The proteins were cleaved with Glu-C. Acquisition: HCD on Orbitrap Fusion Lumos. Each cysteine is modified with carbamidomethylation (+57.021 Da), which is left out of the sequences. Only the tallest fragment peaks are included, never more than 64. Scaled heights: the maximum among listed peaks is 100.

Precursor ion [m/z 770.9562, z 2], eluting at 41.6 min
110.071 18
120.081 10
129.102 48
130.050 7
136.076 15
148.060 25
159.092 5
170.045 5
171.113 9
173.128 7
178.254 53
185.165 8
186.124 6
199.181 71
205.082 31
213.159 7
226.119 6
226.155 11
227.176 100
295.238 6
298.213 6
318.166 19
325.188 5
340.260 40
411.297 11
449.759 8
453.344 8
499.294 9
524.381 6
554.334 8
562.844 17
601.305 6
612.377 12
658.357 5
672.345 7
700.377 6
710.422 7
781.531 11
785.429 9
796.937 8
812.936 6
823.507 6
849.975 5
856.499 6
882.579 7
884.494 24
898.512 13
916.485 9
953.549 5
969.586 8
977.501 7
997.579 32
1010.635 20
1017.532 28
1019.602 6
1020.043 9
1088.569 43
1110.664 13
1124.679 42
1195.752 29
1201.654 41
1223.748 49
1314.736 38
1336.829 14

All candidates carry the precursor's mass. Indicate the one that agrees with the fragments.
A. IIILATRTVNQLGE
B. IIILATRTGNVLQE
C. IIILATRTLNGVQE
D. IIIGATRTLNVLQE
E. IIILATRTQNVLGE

Option E. Totals of matched b and y ions: 17 for A, 12 for B, 12 for C, 5 for D and 20 for E.

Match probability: 99%
Peak labels:
130.05,y1-H2O
148.06,y1
171.11,internal LG
185.17,internal VL-CO
199.18,a2
205.08,y2
213.16,internal VL
227.18,b2
298.21,internal ILA
318.17,y3
340.26,b3
411.30,internal IILA
453.34,b4
524.38,b5
554.33,b10-NH3 2+
562.84,b10 2+
612.38,b11 2+
781.53,b7
882.58,b8
916.49,y8
1010.64,b9
1017.53,y9
1088.57,y10
1124.68,b10
1195.75,a11
1201.65,y11
1223.75,b11
1314.74,y12
1336.83,b12